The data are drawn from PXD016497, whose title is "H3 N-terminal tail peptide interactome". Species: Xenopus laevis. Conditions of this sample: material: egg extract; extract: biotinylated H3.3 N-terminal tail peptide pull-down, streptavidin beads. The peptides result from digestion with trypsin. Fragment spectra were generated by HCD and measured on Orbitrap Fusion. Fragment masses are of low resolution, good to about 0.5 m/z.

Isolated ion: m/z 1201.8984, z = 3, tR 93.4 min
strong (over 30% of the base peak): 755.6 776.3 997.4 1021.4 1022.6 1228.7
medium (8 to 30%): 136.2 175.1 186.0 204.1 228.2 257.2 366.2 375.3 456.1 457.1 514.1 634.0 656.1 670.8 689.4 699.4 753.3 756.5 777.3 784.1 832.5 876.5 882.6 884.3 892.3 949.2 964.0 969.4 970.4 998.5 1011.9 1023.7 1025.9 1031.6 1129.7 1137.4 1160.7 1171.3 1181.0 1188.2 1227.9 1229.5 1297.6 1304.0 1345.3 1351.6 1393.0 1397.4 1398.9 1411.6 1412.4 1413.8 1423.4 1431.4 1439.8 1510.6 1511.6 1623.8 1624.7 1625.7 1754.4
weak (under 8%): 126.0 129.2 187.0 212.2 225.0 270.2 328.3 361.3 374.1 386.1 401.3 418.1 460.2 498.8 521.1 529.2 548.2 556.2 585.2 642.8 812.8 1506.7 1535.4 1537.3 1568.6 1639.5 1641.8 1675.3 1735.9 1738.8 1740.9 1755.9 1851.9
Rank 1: GGAVAADGRIEPGDMLLQVNDINFENMSNDDAVR, high
Error: +0.1 ppm
Bond coverage: 17 of 33
Residues the ladder does not order: G1-A3, V4-A5, A6-E11, P12-D14, V19-N20, D21-I22, N26-M27, N29-D30, D31-V33
Assigned peaks: y1 175.1, b3 186.0, y2-NH3 or a4 257.2, y4 460.2, b14^2 634.0, y6 689.4, b15^2 699.4, b16^2 755.6, y7 776.3, y7 isotope 777.3, b18^2 876.5, a11 969.4, b11 997.4, b11 isotope 998.5, y9 1021.4, b21-H2O^2 1031.6, y20-H2O^2 1160.7, b24^2 1227.9, y11 1297.6, y23^2 1304.0, y12 1411.6, b16 1510.6, b16 isotope 1511.6, b17 1623.8, y29^2 1624.7, y14 1639.5, y15-H2O 1735.9